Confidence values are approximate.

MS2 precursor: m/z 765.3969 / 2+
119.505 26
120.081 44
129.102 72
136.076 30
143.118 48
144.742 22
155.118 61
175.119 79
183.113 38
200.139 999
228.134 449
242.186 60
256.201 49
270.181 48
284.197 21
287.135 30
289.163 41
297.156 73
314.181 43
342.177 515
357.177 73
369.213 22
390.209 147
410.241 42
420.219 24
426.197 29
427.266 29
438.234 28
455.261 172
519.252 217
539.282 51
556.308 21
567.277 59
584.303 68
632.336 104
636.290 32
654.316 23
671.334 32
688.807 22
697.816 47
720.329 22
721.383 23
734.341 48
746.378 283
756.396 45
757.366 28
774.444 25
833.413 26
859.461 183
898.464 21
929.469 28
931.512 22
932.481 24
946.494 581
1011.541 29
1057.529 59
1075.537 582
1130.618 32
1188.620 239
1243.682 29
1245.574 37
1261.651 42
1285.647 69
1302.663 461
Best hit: (+57.02)-GLNLESLNIETNR
Chance of being right: 55%
Precursor neutral mass: 1528.779 Da
Matched peaks:
| m/z | ion |
|---|---|
| 200.139 | a2 |
| 1075.537 | y9 |
| 946.494 | y8 |
| 342.177 | b3 |
| 1302.663 | y11 |
| 228.134 | b2 |
| 746.378 | y6 |
| 1188.620 | y10 |
| 519.252 | y4 |
| 859.461 | y7 |
| 455.261 | b4 |
| 390.209 | y3 |
| 632.336 | y5 |
| 175.119 | y1 |
| 357.177 | NLE internal |
| 1285.647 | y11-NH3 |
| 584.303 | b5 |
| 1057.529 | y9-H2O |
| 567.277 | b5-NH3 |
| 756.396 | precursor-H2O++ |
| 314.181 | a3 |
| 289.163 | y2 |
| 671.334 | b6 |
| 427.266 | a4 |
| 1011.541 | b9 |
| 438.234 | b4-NH3 |
| 929.469 | y8-NH3 |
| 556.308 | a5 |
| 898.464 | b8 |

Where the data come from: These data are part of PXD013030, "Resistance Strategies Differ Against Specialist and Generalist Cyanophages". The sample: organism: Synechococcus; treatment: cyanophage infection. The sample was digested using trypsin. The measurements used Q Exactive as the mass spectrometer and HCD for fragmentation.